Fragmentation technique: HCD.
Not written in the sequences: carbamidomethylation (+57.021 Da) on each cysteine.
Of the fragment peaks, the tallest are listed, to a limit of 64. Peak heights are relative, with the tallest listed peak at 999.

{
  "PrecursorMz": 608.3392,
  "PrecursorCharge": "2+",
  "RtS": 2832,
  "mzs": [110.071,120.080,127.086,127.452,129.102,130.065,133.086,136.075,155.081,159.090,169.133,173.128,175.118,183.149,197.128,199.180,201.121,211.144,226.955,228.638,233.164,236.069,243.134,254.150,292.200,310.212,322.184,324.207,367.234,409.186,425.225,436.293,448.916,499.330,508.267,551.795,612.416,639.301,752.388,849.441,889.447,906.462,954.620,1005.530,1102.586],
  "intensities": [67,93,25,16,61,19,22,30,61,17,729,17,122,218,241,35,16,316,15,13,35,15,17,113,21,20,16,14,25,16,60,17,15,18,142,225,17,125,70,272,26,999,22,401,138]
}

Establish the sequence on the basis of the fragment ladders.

For the precursor at m/z 608.3392 in charge state 2+, the neutral mass is 1214.664 Da.

The y series goes from the C-terminus, and its starting value is water plus a proton (19.018):
y1 175.118: +156.100 = R
y2 322.184: +147.066 = F
y3 508.267: +186.083 = W
y4 639.301: +131.034 = M
y5 752.388: +113.087 = L/I
y6 849.441: +97.053 = P
y7 906.462: +57.021 = G
y8 1005.530: +99.068 = V
y9 1102.586: +97.056 = P
Going from the last y ion to the whole peptide (MH+): 113.09 = L/I

b series (read from the N-terminus; start 1.007, a proton):
b2 211.144: +210.137 = maybe L/I + P; order not shown
b3 310.212: +99.068 = V
b4 367.234: +57.022 = G

IPVGPIMWFR is the matched peptide, and its calculated mass is 1214.663 Da. The masses do not tell L from I, so that choice is not read from the ladders.

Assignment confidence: 0.99
Peak assignments: {"imm. F": 120.08, "internal GP-CO": 127.09, "internal GP": 155.08, "imm. W": 159.09, "internal PV-CO": 169.13, "y1": 175.12, "a2": 183.15, "internal PV": 197.13, "b2": 211.14, "internal PVG": 254.15, "b3-H2O": 292.20, "b3": 310.21, "y2": 322.18, "b4": 367.23, "y6 2+": 425.23, "y3": 508.27, "y9 2+": 551.80, "y4": 639.30, "y5": 752.39, "y6": 849.44, "y7": 906.46, "y8": 1005.53, "y9": 1102.59}